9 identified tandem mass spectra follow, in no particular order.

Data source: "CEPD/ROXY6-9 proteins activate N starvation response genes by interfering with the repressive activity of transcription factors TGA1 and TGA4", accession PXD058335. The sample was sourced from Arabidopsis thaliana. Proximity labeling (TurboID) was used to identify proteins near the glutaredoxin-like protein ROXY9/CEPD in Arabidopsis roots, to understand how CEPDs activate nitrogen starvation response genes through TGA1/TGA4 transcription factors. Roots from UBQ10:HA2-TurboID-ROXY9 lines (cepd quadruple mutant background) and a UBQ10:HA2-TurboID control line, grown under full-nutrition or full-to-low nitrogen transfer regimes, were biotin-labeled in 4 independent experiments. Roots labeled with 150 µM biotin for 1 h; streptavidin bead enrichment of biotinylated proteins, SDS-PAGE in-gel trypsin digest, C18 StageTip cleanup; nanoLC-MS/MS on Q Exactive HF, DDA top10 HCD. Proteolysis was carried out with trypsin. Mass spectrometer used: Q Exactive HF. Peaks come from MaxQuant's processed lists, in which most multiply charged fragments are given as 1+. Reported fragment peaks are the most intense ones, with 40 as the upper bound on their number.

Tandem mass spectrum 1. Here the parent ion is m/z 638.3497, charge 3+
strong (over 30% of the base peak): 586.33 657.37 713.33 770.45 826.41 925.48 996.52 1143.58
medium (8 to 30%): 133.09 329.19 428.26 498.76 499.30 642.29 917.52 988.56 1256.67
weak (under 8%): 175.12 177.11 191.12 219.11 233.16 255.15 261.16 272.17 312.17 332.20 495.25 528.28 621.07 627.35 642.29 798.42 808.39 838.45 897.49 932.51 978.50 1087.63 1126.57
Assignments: 175.12 y1; 191.12 internal AF-28; 219.11 internal AF; 233.16 internal FL-28; 255.15 y2-17; 261.16 internal FL; 272.17 y2; 312.17 y3-17; 329.19 y3; 332.20 internal AFL; 428.26 y4; 495.25 b5; 499.30 y5; 528.28 internal PVM[Oxidation]AL; 586.33 y6; 627.35 internal PVM[Oxidation]ALV; 642.29 b6; 657.37 y7; 713.33 b7; 770.45 y8; 798.42 a8; 826.41 b8; 897.49 a9; 917.52 y9; 925.48 b9; 978.50 b10-18; 988.56 y10; 996.52 b10; 1087.63 y11; 1126.57 b11-17; 1143.58 b11; 1256.67 b12
Sequence: SPNPVM[Oxidation]ALVAFLASAVGPR
Confidence in the match: 0.99
Modifications: oxidation on M6 | Formula: C86H141N23O24S | Error: +1.7 ppm | Stretches of unproven order: S1-V5

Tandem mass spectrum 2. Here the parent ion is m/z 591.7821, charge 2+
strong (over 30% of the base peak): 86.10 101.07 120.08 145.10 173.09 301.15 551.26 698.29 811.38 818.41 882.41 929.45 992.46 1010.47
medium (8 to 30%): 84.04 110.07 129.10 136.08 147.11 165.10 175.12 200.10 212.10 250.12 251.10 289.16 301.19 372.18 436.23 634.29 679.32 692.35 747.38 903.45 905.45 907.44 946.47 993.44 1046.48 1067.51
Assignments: 84.04 imm. Q-17; 86.10 imm. L/I; 101.07 imm. Q; 120.08 imm. F; 145.10 a2; 173.09 b2; 175.12 y1; 200.10 internal AQ; 289.16 y2; 301.15 b3; 372.18 b4; 436.23 y3; 551.26 y4; 634.29 y5-64; 698.29 y5; 747.38 y6-64; 811.38 y6; 818.41 y7-64; 882.41 y7; 946.47 y8-64; 992.46 y8-18; 993.44 y8-17; 1010.47 y8
Sequence: TAQALM[Oxidation]DFNR
Confidence in the match: 0.99
Modifications: oxidation on M6 | Formula: C49H79N15O17S | Error: -0.2 ppm | Stretches of unproven order: T1-A2

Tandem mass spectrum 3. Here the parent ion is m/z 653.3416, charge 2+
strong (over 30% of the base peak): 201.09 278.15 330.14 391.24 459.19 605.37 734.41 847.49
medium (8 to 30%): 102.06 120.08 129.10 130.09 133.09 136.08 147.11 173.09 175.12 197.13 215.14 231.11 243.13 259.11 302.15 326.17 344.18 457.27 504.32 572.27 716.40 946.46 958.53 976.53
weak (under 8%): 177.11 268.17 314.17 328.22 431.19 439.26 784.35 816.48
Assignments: 102.06 imm. E; 120.08 imm. F; 129.10 y1-18; 130.09 y1-17; 147.11 y1; 173.09 internal AE-28; 197.13 internal TL-18; 201.09 internal AE; 215.14 internal TL; 231.11 a2; 243.13 internal EI; 259.11 b2; 278.15 y2; 302.15 a3; 314.17 internal AEI; 326.17 internal IET-18; 328.22 internal TLL; 330.14 b3; 344.18 internal IET; 391.24 y3; 431.19 a4; 457.27 internal IETL; 459.19 b4; 504.32 y4; 572.27 b5; 605.37 y5; 716.40 y6-18; 734.41 y6; 784.35 b7-18; 847.49 y7; 958.53 y8-18; 976.53 y8
Sequence: [Gln->pyro-Glu]-QFAEIETLLMK
Confidence in the match: 0.99
Modifications: cyclisation to pyroglutamate on the N-terminus | Formula: C60H96N12O18S | Error: +0.0 ppm | Stretches of unproven order: Q1-F2

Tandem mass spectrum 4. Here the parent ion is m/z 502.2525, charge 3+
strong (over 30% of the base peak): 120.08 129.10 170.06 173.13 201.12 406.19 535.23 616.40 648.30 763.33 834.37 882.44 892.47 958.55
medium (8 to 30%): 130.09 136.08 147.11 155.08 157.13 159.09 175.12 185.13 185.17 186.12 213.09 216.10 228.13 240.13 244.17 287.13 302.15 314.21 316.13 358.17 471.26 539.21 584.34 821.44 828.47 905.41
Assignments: 173.13 a2; 175.12 y1; 201.12 b2; 287.13 internal ASQ; 314.21 b3; 358.17 internal ASQA; 406.19 y3; 535.23 y4; 648.30 y5; 763.33 y6; 834.37 y7; 905.41 y8
Sequence: SLLASQAADIEAC[Carbamidomethyl]R
Confidence in the match: 0.99
Modifications: carbamidomethylation on C13 | Formula: C61H105N19O23S | Error: +0.4 ppm | Stretches of unproven order: S1-L2, A4-Q6, A12-C13

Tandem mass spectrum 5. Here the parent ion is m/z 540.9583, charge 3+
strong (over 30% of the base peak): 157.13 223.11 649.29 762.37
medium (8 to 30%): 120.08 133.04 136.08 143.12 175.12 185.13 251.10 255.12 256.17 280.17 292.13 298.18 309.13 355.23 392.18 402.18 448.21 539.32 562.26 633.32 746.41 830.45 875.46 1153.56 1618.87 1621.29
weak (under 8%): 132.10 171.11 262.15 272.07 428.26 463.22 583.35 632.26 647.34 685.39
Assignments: 136.08 imm. Y; 143.12 internal AV-28; 157.13 a2; 171.11 internal AV; 175.12 y1; 185.13 b2; 256.17 b3; 355.23 b4; 392.18 internal IDY; 448.21 y4; 562.26 y5; 583.35 b6; 632.26 y6-17; 649.29 y6; 746.41 b7; 762.37 y7; 875.46 y8
Sequence: ALAVIDYLISNGSER
Confidence in the match: 0.99
Modifications: none | Formula: C71H117N19O24 | Error: +0.7 ppm | Stretches of unproven order: A1-L2, I5-D6, G12-E14

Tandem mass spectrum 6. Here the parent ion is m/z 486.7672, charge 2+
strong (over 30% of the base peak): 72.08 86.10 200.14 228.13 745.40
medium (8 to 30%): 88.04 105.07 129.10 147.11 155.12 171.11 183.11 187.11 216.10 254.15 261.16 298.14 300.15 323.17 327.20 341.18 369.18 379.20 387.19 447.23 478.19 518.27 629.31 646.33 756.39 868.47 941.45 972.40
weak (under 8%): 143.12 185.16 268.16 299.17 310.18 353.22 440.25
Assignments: 72.08 imm. V; 86.10 imm. L/I; 129.10 y1-18; 147.11 y1; 200.14 a2; 228.13 b2; 261.16 y2; 299.17 internal VQA; 310.18 b3-17; 327.20 b3; 447.23 y3; 518.27 y4; 629.31 y5-17; 646.33 y5; 745.40 y6
Sequence: NLVQAWNK
Confidence in the match: 0.99
Modifications: none | Formula: C44H69N13O12 | Error: +1.0 ppm | Stretches of unproven order: N1-L2

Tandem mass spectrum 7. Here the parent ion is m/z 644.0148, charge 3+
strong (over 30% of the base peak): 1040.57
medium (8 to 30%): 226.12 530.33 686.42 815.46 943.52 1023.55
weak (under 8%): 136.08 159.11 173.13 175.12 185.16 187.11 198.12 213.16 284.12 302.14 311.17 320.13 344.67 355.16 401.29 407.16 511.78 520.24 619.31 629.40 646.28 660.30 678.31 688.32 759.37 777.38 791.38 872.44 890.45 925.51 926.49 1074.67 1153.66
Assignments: 159.11 a2; 175.12 y1; 187.11 b2; 198.12 internal PQ-28; 226.12 internal PQ; 284.12 b3-18; 302.14 b3; 320.13 internal DFG; 355.16 internal PQE; 401.29 y3; 407.16 internal SDFG; 511.78 y9-18^2; 530.33 y4; 619.31 b6; 629.40 y5; 686.42 y6; 759.37 b8-18; 777.38 b8; 815.46 y7; 890.45 b9; 925.51 y8-18; 926.49 y8-17; 943.52 y8; 1023.55 y9-17; 1040.57 y9; 1153.66 y10
Sequence: VSDFGLSALPQEGVELLR
Confidence in the match: 0.99
Modifications: none | Formula: C86H140N22O28 | Error: +0.9 ppm | Stretches of unproven order: V1-S2, F4-L6, S7-A8

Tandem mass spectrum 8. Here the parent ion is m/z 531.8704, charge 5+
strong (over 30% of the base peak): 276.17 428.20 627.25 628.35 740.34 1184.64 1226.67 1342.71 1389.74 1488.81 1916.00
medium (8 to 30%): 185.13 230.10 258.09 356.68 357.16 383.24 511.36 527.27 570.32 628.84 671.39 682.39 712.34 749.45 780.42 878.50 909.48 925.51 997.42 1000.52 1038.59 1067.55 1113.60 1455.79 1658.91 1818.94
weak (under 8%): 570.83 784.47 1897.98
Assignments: 185.13 internal AL; 230.10 internal PC[Carbamidomethyl]-28; 258.09 internal PC[Carbamidomethyl]; 357.16 internal PC[Carbamidomethyl]V; 383.24 y3; 428.20 internal GIPC[Carbamidomethyl]; 527.27 internal PC[Carbamidomethyl]VAV; 570.32 y10^2; 627.25 b6; 682.39 y6; 712.34 a7; 740.34 b7; 780.42 y14^2; 925.51 y8; 997.42 b9; 1038.59 y9; 1226.67 y11; 1389.74 y12; 1488.81 y13; 1658.91 y15; 1818.94 y16; 1897.98 y17-18; 1916.00 y17
Sequence: TAHEMGIPC[Carbamidomethyl]VAVYSTIDKDALHVK
Confidence in the match: 0.99
Modifications: carbamidomethylation on C9 | Formula: C116H187N31O36S2 | Error: -1.5 ppm | Stretches of unproven order: T1-G6, D17-K18, D19-L21, H22-K24

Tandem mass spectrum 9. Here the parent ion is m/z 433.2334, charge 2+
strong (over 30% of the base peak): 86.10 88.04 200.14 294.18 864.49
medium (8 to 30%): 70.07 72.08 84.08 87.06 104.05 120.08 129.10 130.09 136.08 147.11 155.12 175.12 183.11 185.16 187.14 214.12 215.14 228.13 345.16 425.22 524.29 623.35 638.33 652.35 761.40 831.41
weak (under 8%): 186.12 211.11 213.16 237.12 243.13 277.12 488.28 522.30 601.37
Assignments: 72.08 imm. V; 84.08 imm. K-17; 86.10 imm. L/I; 87.06 a1; 104.05 imm. M; 120.08 imm. F; 129.10 y1-18; 130.09 y1-17; 147.11 y1; 186.12 internal NV-28; 200.14 a2; 211.11 b2-17; 214.12 internal NV; 228.13 b2; 294.18 y2; 345.16 internal NVM; 425.22 y3; 524.29 y4; 638.33 y5
Sequence: NLNVMFK
Confidence in the match: 0.99
Modifications: none | Formula: C39H64N10O10S | Error: -0.6 ppm | Stretches of unproven order: N1-L2